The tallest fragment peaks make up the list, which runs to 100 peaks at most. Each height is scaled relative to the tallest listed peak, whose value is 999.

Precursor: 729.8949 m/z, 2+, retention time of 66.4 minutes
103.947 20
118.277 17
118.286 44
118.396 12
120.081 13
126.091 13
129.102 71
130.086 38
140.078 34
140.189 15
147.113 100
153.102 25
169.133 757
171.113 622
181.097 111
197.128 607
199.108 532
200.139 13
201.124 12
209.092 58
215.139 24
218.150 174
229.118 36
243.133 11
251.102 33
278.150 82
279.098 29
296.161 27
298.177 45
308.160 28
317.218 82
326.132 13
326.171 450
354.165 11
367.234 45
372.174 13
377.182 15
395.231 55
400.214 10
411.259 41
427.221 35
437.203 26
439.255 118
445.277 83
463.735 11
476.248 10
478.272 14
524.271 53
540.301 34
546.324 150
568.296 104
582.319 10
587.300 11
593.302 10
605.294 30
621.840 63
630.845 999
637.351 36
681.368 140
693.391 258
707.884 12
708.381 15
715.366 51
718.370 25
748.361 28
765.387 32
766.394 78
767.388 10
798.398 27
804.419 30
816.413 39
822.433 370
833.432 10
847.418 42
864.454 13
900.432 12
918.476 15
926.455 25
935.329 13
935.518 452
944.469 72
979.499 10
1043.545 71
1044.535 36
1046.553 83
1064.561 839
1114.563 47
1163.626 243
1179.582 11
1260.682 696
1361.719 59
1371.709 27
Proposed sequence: PTPVELEFTQVAK (very high)
Calculated monoisotopic mass: 1457.7766 Da
Mass error: -0.9 ppm
Share of listed intensity explained: 89%
Bonds covered: 12 of 12
Source protein: Transcription termination/antitermination protein NusG (nusG, A1B010)
Residues: 165-177
Organism: Paracoccus denitrificans
Neutral mass: 1457.775 Da
Order not shown by the fragments: none
Fragment annotation:
147.11 → y1
218.15 → y2
317.22 → y3
445.28 → y4
546.32 → y5
693.39 → y6
822.43 → y7
935.52 → y8
1064.56 → y9
1163.63 → y10
582.32 → y10²⁺
1260.68 → y11
630.85 → y11²⁺
1361.72 → y12
681.37 → y12²⁺
199.11 → b2
296.16 → b3
395.23 → b4
524.27 → b5
637.35 → b6
766.39 → b7
129.10 → y1-H2O
130.09 → y1-NH3
200.14 → y2-H2O
201.12 → y2-NH3
804.42 → y7-H2O
1046.55 → y9-H2O
621.84 → y11-H2O²⁺
181.10 → b2-H2O
278.15 → b3-H2O
171.11 → a2
367.23 → a4
169.13 → internal-PV-CO
197.13 → internal-PV
215.14 → internal-EL-CO
229.12 → internal-VE
243.13 → internal-EL
298.18 → internal-TPV
308.16 → internal-PVE-H2O
326.17 → internal-PVE
354.17 → internal-ELE-H2O
372.17 → internal-ELE
377.18 → internal-FTQ
427.22 → internal-TPVE
439.26 → internal-PVEL
476.25 → internal-FTQV
568.30 → internal-PVELE
715.37 → internal-PVELEF
120.08 → imm. F

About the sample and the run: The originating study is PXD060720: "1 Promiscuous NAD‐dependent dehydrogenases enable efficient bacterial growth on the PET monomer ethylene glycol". The sample analysed here came from Paracoccus denitrificans SD1. Conditions of this sample: material: cells. Digestion enzyme: trypsin. MS/MS on Orbitrap Exploris 480, fragmentation by HCD.